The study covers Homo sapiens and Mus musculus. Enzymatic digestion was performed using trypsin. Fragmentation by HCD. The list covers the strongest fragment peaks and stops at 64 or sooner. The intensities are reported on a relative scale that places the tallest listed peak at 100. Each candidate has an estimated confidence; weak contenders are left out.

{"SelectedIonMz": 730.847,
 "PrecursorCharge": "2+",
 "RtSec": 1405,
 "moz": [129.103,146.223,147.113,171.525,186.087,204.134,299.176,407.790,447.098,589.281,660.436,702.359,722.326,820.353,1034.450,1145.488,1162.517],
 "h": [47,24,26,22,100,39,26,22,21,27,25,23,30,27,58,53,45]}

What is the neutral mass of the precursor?
(m/z − 1.00728) × 2 = 1459.679 Da.

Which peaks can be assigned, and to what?
y1 +K 147.113
y2 +G 204.134
y7 820.353
y9 +DV 1034.450
y10 +Q 1162.517
b2 +AN 186.087
b3 +I 299.176
y1-H2O 129.103
y10-NH3 1145.488
parent-NH3(2+) 722.326

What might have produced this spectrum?
ANIQDVEKDEDGK (99%)

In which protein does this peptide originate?
High mobility group nucleosome-binding domain-containing protein 5 (Hmgn5, Q9JL35, Mus musculus), residues 127 to 139.

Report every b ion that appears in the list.
b2 and b3.